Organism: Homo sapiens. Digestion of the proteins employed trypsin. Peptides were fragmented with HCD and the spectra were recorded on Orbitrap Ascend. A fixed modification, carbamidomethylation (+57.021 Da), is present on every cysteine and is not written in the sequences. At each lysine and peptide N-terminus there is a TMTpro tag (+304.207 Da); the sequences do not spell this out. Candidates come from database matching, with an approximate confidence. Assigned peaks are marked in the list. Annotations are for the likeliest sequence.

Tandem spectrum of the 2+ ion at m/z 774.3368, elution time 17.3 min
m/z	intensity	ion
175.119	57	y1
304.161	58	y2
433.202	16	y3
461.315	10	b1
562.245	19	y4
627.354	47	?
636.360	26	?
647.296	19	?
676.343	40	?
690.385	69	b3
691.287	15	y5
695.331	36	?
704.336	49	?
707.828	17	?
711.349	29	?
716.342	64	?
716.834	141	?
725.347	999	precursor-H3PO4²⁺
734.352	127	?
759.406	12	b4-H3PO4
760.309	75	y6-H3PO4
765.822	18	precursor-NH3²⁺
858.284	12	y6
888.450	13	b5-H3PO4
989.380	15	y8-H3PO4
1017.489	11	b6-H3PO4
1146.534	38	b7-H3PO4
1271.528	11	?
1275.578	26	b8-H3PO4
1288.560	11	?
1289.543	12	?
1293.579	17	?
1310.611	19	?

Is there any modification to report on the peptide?
Yes. Present: phosphorylation on S4.

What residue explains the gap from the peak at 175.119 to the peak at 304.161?
The observed gap, 129.042, agrees with the residue mass of glutamate (E), 129.043.

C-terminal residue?
Residue: arginine (R).

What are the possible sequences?
1. RNDS(+79.97)EEEER, confident

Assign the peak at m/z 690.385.
The peak at m/z 690.385 comes from b3, that is, the first 3 residues (RND), charge 1+.